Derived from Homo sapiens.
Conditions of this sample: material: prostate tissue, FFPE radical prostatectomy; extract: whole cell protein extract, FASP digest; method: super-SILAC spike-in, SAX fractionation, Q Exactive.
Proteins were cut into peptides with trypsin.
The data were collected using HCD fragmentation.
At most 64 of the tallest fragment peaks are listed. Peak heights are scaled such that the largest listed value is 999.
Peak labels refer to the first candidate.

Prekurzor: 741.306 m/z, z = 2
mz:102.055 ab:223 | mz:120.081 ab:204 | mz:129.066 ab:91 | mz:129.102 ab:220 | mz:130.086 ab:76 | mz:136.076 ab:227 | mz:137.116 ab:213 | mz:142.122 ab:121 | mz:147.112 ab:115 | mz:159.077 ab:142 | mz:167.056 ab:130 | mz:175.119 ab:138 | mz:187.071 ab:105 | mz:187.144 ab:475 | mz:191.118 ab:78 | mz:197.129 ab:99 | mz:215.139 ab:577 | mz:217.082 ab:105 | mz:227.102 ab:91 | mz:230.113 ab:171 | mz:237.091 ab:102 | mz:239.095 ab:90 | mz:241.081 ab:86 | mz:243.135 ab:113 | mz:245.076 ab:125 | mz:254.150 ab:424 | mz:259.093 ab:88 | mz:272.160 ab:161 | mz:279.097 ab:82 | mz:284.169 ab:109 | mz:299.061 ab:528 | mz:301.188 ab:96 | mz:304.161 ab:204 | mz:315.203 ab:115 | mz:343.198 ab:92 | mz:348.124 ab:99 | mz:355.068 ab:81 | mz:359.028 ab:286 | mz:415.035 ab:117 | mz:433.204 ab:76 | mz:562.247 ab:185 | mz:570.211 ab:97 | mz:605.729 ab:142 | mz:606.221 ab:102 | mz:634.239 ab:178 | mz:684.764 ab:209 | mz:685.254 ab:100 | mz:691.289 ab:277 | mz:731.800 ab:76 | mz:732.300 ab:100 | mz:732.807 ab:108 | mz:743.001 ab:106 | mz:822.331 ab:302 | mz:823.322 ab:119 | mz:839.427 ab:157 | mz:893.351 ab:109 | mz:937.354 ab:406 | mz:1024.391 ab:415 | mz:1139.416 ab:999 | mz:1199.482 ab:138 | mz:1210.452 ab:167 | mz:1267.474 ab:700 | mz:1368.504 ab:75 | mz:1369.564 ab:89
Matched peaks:
175.119,y1 +R
304.161,y2 +E
433.204,y3 +E
562.247,y4 +E
691.289,y5 +E
822.331,y6 +M
937.354,y7 +D
1024.391,y8 +S
1139.416,y9 +N(deam)
570.211,y9(2+)
1210.452,y10 +A
605.729,y10(2+)
1267.474,y11 +G
634.239,y11(2+)
684.764,y12(2+) +T
215.139,b2 +LT
272.160,b3 +G
343.198,b4 +A
197.129,b2-H2O
254.150,b3-H2O
187.144,a2
315.203,a4
732.300,precursor-H2O(2+)
129.066,int. GA
159.077,int. TG
187.071,int. AN(deam)
230.113,int. TGA
241.081,int. EE-H2O
259.093,int. EE
102.055,Imm-E
732.807,precursor-H2O(2+) isotope
Sequences that fit:
#1 LTGAN(deam)SDMEEEER	99%
Chemical formula: C57H92N16O28S; Matched intensity: 63%; Protein's organism: Homo sapiens; Precursor neutral mass: 1480.597 Da